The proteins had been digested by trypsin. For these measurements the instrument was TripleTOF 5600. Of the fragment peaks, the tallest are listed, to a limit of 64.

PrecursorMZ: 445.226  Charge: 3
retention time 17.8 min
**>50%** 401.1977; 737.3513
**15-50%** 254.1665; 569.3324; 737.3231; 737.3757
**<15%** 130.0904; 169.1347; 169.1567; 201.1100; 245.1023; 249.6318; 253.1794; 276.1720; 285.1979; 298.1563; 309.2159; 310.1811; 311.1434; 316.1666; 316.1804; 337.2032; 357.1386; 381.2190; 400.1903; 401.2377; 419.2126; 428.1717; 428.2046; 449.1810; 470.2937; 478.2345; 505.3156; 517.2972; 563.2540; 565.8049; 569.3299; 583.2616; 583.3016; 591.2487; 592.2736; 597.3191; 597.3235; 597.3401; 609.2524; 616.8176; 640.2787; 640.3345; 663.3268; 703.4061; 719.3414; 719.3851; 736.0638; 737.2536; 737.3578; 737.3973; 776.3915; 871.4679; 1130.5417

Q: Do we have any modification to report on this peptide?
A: Yes, the peptide bears oxidation on M3.

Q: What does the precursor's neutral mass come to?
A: 1332.656 Da, i.e. (m/z − 1.00728) × 3.

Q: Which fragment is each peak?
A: 310.1811 is y2+, 381.2190 is y3+, 583.2616 is y5+, 640.2787 is y6+, 737.3513 is y7+, 254.1665 is b2+, 401.1977 is b3+, 201.1100 is b3++, 249.6318 is b4++, 597.3191 is b5+, 130.0904 is y1-NH3+, 478.2345 is y4-H2O+, 719.3414 is y7-H2O+, 337.2032 is b3-CH4SO+, 569.3299 is a5+, 357.1386 is internal PGSD, 591.2487 is internal PGSDAY

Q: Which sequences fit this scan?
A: RPM(ox)PVPGSDAYK
P(correct): 0.99
Competing matches: none found

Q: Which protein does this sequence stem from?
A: Lipoxygenase (ZEAMMB73_Zm00001d042540, A0A1D6N522, Zea mays), residues 762 to 773; the same sequence is also encoded elsewhere (other genes: 5).

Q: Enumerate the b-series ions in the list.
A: b2, b3, b4 and b5.